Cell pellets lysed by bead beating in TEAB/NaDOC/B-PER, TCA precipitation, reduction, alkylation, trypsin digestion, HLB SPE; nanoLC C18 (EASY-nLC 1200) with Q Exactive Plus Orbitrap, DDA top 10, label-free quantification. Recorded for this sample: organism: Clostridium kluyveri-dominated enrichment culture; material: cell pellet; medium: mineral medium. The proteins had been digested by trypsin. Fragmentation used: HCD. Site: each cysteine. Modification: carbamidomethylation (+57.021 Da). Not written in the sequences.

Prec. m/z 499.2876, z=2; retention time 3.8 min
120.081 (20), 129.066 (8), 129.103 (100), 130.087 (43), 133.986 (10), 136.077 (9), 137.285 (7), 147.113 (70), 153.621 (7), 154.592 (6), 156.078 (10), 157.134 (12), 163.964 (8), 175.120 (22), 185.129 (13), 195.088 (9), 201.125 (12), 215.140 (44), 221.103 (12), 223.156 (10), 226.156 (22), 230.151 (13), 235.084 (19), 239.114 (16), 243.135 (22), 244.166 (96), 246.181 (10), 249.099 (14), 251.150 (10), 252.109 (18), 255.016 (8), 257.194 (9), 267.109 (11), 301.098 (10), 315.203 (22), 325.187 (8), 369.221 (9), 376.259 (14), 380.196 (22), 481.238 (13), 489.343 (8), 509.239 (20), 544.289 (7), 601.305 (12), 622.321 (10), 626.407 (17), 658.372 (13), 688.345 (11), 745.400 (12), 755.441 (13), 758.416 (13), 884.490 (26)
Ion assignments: y1 (147.11); y3 (376.26); y4 (489.34); y5 (626.41); y6 (755.44); y7 (884.49); b2 (243.14); b4 (509.24); b5 (622.32); y1-H2O (129.10); y1-NH3 (130.09); y6-H2O^2+ (369.22); a2 (215.14); int. EHL (380.20)
Hits:
  IEEHLTKK (99%)
Mods: none | Calculated monoisotopic mass: 996.5604 Da | Error: +0.3 ppm | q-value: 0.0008 | Precursor neutral mass: 996.561 Da